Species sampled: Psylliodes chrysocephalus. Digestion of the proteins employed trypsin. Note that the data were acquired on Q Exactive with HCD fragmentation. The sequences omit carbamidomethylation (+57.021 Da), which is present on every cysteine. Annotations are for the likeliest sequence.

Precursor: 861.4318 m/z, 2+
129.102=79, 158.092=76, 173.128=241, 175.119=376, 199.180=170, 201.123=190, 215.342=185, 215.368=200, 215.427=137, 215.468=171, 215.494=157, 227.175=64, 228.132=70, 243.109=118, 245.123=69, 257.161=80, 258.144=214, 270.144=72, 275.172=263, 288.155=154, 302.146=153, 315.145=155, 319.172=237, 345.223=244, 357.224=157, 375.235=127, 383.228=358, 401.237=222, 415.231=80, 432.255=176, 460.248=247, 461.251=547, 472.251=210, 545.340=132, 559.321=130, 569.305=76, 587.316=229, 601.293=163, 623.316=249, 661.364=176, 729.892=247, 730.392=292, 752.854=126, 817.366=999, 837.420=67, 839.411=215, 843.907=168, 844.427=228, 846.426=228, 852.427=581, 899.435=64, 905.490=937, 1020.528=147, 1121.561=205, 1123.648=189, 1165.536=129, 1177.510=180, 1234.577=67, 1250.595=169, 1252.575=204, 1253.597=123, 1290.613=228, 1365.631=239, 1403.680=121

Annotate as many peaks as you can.
m/z 175.119: y1
m/z 319.172: y3
m/z 432.255: y4
m/z 545.340: y5
m/z 905.490: y8
m/z 1121.561: y10
m/z 1250.595: y11
m/z 1365.631: y12
m/z 201.123: b2
m/z 357.224: b3
m/z 472.251: b4
m/z 601.293: b5
m/z 817.366: b7
m/z 1177.510: b10
m/z 1290.613: b11
m/z 1403.680: b12
m/z 158.092: y1-NH3
m/z 245.123: y2-NH3
m/z 302.146: y3-NH3
m/z 415.231: y4-NH3
m/z 752.854: y13-NH3^2
m/z 173.128: a2
m/z 852.427: prec-H2O^2
m/z 199.180: int LI-CO
m/z 227.175: int LI
m/z 258.144: int IGS

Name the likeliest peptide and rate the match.
SIRDETDCSLIIGSR
Conf.: confident
Next best: none

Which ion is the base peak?
That peak, m/z 817.366, is b7: the first 7 residues (SIRDETD), charge 1+.

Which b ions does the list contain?
b2, b3, b4, b5, b7, b10, b11 and b12.

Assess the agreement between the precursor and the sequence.
Using the theoretical m/z of 861.4280, one obtains an error of +4.4 ppm.

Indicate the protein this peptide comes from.
Uncharacterized protein (PSYICH_LOCUS4384, A0A9P0CR35), residues 1137 to 1151.